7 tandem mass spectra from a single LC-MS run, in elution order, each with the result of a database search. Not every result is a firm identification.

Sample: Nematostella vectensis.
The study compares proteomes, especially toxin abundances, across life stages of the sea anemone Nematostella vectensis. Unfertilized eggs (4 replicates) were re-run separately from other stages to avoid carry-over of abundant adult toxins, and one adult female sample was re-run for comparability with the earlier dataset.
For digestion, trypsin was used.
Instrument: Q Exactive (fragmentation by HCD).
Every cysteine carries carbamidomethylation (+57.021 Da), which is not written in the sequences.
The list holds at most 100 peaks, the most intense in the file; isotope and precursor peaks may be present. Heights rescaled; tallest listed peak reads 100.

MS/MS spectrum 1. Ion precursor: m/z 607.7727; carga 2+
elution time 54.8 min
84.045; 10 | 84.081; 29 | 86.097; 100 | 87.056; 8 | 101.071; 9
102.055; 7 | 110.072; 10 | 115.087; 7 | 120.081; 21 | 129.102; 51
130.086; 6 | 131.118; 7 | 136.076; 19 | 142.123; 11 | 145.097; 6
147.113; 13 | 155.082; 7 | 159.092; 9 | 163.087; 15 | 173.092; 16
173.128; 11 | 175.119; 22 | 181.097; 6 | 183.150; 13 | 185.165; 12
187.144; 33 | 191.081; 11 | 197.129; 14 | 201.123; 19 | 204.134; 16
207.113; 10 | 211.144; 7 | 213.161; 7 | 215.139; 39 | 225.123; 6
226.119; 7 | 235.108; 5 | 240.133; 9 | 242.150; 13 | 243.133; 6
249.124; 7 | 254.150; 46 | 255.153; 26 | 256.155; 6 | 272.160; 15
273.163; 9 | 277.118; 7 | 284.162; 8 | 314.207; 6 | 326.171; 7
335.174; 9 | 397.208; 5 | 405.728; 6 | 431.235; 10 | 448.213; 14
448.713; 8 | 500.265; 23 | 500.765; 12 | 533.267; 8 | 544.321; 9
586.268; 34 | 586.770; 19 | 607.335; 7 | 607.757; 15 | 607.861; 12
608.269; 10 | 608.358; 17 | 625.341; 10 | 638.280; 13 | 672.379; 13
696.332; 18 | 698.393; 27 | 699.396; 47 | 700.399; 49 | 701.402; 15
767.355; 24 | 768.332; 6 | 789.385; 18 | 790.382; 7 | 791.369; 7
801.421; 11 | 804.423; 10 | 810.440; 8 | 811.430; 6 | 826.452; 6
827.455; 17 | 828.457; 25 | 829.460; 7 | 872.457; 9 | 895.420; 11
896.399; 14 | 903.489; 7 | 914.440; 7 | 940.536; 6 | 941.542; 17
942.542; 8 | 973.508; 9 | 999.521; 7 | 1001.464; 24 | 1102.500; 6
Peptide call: ECWNPNPAAR - very weak, 30%
Explained peaks:
175.12,y1
625.34,y6
102.06,a1
84.05,imm E-H2O
87.06,imm N
159.09,imm W

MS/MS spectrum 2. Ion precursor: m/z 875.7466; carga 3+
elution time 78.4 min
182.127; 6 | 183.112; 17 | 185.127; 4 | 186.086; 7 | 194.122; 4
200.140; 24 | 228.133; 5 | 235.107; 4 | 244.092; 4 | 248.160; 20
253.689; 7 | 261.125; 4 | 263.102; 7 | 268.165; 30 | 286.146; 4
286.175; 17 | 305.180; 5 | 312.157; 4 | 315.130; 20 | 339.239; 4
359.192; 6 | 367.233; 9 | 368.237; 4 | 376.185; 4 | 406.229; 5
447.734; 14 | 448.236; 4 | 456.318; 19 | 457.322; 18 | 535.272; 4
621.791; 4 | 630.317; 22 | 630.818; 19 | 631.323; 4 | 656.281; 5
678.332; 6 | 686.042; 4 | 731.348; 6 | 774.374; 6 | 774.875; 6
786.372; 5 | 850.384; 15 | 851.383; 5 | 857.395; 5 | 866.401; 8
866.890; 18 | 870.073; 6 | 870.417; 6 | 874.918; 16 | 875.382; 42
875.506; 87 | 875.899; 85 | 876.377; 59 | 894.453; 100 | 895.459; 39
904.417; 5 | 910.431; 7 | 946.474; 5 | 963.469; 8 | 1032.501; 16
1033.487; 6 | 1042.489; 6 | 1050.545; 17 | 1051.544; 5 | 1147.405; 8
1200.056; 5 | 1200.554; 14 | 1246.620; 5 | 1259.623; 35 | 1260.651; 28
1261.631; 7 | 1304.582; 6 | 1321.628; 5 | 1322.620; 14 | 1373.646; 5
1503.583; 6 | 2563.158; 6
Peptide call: QVTSEEGQSKADEWGVPYVETSAK - strong, 90%
Molecular formula: C113H173N29O43 | Calculated monoisotopic mass: 2624.2242 Da | Backbone bonds with an ion: 6 of 23 | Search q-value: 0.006 | Protein's organism: Nematostella vectensis | Residues the ladder does not order: Q1-V2, T3-W14, G15-V16, P17-V19, S22-K24
Explained peaks:
305.18,y3
406.23,y4
535.27,y5
894.45,y8
447.73,y8^2
1050.55,y10
228.13,b2
866.40,b16^2
312.16,b3-NH3
656.28,b6-H2O
621.79,b12-H2O^2
857.40,b16-H2O^2
200.14,a2
870.07,p-NH3^3
315.13,internal EGQ
448.24,y8^2 13C
895.46,y8 13C
1051.54,y10 13C

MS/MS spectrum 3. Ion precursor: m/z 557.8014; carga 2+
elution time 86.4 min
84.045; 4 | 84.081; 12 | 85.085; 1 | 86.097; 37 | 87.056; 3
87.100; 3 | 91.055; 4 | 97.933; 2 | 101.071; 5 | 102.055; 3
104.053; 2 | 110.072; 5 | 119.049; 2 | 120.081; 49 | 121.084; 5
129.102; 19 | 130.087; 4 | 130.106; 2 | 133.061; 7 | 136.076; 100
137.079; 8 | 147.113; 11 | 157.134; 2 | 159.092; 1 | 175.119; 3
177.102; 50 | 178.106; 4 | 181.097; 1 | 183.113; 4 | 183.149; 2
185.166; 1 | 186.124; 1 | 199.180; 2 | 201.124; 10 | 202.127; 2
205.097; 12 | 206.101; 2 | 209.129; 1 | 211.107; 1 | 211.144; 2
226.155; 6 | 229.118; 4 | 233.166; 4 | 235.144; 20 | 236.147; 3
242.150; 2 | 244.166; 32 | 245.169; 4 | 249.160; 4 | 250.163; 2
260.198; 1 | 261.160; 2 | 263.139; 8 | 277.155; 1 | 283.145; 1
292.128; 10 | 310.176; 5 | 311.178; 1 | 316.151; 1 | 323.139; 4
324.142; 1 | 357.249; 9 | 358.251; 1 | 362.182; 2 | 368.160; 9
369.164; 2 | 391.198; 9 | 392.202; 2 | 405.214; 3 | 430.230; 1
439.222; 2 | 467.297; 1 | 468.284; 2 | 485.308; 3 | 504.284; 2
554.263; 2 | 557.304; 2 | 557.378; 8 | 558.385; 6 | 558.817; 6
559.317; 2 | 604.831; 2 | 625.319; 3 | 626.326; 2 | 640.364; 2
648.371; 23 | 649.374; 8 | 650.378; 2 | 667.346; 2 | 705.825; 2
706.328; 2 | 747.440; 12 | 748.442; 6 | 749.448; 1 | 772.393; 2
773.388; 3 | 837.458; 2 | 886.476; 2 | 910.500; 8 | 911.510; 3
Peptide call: none found

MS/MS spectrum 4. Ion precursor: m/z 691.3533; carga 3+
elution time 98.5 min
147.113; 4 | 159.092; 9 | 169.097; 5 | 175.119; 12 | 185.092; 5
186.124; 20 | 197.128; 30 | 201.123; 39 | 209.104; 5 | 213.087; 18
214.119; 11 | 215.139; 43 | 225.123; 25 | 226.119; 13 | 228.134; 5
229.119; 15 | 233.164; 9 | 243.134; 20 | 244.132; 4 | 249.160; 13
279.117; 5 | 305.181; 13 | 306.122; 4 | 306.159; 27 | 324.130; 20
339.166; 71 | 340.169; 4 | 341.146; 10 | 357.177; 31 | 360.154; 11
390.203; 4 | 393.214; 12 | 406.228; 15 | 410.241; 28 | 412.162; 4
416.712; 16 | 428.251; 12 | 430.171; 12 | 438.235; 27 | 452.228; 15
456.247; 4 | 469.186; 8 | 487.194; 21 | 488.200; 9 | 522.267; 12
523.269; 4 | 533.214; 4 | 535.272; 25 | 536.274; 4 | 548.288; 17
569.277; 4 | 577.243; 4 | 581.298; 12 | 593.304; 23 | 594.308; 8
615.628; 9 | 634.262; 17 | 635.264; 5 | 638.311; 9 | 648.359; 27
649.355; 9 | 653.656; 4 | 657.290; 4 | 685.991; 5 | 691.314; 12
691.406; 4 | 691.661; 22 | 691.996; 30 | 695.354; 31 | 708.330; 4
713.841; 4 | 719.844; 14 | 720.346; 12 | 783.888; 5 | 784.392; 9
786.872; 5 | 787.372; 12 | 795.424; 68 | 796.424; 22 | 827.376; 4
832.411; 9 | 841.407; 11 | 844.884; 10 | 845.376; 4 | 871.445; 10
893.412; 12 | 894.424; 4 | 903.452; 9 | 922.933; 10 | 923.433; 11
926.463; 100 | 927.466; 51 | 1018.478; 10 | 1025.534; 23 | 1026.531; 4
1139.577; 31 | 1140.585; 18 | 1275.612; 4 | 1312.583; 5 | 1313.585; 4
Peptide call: unassigned

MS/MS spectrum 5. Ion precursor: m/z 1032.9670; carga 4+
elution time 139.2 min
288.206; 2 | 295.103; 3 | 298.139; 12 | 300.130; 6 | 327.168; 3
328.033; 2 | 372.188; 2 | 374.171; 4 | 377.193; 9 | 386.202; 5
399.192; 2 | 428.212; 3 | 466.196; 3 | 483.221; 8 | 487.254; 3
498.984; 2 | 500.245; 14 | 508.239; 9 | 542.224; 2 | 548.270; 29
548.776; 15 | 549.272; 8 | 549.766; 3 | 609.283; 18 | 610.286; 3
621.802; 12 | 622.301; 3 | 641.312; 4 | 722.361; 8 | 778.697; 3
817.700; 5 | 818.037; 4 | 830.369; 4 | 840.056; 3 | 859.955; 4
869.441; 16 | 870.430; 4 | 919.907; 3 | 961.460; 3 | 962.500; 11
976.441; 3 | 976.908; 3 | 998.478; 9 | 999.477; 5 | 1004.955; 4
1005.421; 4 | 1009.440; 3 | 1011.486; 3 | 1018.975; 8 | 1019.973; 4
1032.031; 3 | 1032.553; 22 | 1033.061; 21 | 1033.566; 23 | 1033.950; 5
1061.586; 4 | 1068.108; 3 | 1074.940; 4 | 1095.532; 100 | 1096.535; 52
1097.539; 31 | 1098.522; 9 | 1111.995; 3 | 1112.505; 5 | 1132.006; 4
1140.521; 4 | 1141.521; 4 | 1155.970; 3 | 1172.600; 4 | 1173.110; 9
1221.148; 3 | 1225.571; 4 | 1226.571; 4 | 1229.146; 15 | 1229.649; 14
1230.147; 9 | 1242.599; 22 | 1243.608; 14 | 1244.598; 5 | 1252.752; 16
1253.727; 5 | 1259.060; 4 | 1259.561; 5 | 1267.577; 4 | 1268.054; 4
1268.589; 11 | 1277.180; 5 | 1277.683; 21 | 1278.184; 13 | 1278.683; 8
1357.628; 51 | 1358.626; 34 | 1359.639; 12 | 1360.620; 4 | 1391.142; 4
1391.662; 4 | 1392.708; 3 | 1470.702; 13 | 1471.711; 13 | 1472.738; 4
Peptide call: no confident match

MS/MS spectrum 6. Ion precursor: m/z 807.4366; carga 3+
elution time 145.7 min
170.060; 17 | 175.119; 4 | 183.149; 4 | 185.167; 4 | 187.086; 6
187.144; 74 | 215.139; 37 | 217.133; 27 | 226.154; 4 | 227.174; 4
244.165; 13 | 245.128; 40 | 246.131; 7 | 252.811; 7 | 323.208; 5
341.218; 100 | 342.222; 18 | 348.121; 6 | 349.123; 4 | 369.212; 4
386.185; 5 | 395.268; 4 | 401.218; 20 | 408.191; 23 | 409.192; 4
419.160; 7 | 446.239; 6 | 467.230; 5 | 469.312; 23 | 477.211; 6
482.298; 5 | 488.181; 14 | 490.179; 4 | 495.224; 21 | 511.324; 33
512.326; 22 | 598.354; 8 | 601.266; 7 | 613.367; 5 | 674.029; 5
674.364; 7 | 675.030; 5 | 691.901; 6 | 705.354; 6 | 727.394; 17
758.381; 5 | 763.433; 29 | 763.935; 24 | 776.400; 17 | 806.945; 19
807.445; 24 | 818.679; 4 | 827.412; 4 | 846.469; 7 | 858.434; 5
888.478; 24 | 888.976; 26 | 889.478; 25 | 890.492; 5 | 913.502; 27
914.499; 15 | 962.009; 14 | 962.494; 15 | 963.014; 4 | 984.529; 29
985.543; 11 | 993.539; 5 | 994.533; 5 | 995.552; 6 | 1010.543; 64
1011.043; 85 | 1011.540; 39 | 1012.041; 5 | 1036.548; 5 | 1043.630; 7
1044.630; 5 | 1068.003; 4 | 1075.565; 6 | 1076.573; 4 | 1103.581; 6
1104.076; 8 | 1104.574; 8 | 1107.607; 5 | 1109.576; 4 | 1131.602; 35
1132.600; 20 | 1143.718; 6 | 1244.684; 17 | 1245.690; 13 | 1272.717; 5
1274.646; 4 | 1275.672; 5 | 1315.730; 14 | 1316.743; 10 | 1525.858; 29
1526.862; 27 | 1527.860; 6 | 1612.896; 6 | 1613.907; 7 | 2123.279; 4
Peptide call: none found

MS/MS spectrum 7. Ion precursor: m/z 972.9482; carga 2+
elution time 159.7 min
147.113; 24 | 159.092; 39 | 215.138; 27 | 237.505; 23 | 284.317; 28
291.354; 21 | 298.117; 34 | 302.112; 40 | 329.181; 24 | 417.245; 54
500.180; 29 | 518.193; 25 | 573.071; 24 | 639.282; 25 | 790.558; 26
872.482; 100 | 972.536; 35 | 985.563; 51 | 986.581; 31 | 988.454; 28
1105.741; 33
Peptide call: unknown